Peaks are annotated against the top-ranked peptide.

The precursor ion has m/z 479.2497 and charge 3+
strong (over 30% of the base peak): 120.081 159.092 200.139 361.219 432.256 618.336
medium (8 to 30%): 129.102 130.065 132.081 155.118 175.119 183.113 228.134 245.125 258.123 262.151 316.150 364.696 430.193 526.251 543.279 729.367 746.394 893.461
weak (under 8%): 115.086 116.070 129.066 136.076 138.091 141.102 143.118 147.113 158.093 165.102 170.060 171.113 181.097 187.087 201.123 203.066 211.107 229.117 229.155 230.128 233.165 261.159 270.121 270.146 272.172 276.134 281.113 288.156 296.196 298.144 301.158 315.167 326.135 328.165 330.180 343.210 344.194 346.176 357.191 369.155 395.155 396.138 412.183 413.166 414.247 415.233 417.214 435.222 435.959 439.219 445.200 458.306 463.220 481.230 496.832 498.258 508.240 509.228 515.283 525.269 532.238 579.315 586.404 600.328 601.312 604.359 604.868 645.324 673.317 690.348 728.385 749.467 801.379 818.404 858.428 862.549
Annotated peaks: 175.119 y1 +R, 262.151 y2 +S, 361.219 y3 +V, 432.256 y4 +A, 618.336 y5 +W, 746.394 y6 +Q, 893.461 y7 +F, 228.134 b2 +NL, 315.167 b3 +S, 430.193 b4 +D, 543.279 b5 +L, 690.348 b6 +F, 818.404 b7 +Q, 158.093 y1-NH3, 245.125 y2-NH3, 343.210 y3-H2O, 344.194 y3-NH3, 414.247 y4-H2O, 415.233 y4-NH3, 600.328 y5-H2O, 601.312 y5-NH3, 301.158 y5-NH3 2+, 728.385 y6-H2O, 729.367 y6-NH3, 364.696 y6-H2O 2+, 211.107 b2-NH3, 412.183 b4-H2O, 413.166 b4-NH3, 525.269 b5-H2O, 526.251 b5-NH3, 673.317 b6-NH3, 801.379 b7-NH3, 200.139 a2, 515.283 a5, 143.118 AV-CO internal, 171.113 AV internal, 183.113 LS-H2O internal, 201.123 LS internal, 203.066 SD internal, 229.117 DL internal, 230.128 WA-CO internal, 233.165 LF-CO internal, 258.123 WA internal, 261.159 LF internal, 276.134 FQ internal, 316.150 LSD internal, 357.191 WAV internal, 463.220 SDLF internal, 120.081 F immonium, 159.092 W immonium
Proposed sequence: NLSDLFQWAVSR
ID confidence: 0.99
Monoisotopic mass: 1434.7256 Da; Bond coverage: 10 of 11; Protein match: Carbohydrate sulfotransferase 6 (CHST6, Q9GZX3); Protein positions: 116-127; Organism: Homo sapiens

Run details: The biological source of the sample is Homo sapiens. The sample was digested using trypsin. Acquired with HCD fragmentation.